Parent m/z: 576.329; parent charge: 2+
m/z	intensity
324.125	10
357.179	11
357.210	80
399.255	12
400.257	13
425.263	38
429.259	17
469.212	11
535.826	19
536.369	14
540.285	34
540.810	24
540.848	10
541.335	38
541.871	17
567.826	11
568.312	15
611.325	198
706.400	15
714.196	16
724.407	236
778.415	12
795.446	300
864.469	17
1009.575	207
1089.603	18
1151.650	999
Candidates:
* AAK[hydroxyisobutyryl]AIADHIR: 0.90
PTMs: hydroxyisobutyrylation on K3; From protein: Malate dehydrogenase, cytoplasmic (Mdh1, P14152); Location: 246-255; Order taken from the database: H8-R10
Ions assigned: 357.210 b3 | 425.263 y3 | 540.285 y4 | 540.810 y9^2 | 541.335 b5 | 611.325 y5 | 706.400 y6-H2O | 724.407 y6 | 778.415 y7-NH3 | 795.446 y7 | 1009.575 y8 | 1151.650 p

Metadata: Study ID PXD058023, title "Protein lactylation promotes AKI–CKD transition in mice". In terms of species, the sample is from Mus musculus. Recorded for this sample: material: kidney. Proteins were cut into peptides with trypsin. Measurements were performed with timsTOF Pro as the instrument. Note that fragments of known charge are reported as if singly charged.